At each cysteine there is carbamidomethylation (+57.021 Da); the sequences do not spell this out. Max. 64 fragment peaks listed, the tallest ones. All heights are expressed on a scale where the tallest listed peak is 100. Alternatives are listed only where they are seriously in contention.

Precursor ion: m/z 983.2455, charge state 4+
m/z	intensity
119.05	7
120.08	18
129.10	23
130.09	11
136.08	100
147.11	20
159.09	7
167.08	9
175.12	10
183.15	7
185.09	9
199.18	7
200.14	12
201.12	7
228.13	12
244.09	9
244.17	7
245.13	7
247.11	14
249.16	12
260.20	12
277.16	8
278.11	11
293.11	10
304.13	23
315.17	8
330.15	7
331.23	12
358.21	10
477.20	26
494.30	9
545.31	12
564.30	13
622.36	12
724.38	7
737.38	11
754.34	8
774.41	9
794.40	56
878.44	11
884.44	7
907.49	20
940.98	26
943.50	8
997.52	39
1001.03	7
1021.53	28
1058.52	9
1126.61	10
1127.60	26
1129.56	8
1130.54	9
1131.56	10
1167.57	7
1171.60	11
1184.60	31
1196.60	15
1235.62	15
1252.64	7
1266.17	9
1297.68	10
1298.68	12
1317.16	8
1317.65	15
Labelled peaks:
147.11	y(1) +K
260.20	y(2) +L
331.23	y(3) +A
494.30	y(4) +Y
622.36	y(5) +Q
737.38	y(6) +D
794.40	y(7) +G
907.49	y(8) +L
1021.53	y(9) +N
1184.60	y(10) +Y
1297.68	y(11) +L
245.13	b(2) +FP
358.21	b(3) +L
1171.60	b(10)
724.38	b(12)(2+) +YI
940.98	b(16)(2+)
997.52	b(17)(2+) +L
1235.62	b(21)(2+)
1317.16	b(22)(2+) +Y
878.44	b(22)(3+)
129.10	y(1)-H2O
130.09	y(1)-NH3
1167.57	y(10)-NH3
1317.65	b(11)-NH3
167.08	int(PS-H2O)
185.09	int(PS)
200.14	int(NL-CO)
228.13	int(NL)
244.09	int(DQ)
249.16	int(YI-CO)
277.16	int(YI)
278.11	int(YN)
293.11	int(YE)
477.20	int(PSYE)
120.08	immonium F
136.08	immonium Y
159.09	immonium W
1298.68	y(11) M+1
Shortlist:
  FPLFGGWKTHYIVGYNLPSYEYLYNLGDQYALK (confident, 99%)
Modified residues: none; Calculated mass: 3928.9505 Da; Share of listed intensity explained: 72%; Bond coverage: 18 of 32; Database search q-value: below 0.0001; Protein: Dolichyl-diphosphooligosaccharide--protein glycosyltransferase subunit 1 (RPN1, P04843); Taxon: Homo sapiens; Order taken from the database: F1-P2, F4-H10, Y11-I12, V13-N16, P18-E21

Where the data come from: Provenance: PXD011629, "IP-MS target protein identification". Experimental condition: material: SDS-PAGE gel band of immunoprecipitate; treatment: immunoprecipitation with monoclonal antibody; extract: antibody pull-down, in-gel digest. Proteolytic enzyme: trypsin. How were the ions fragmented? By HCD.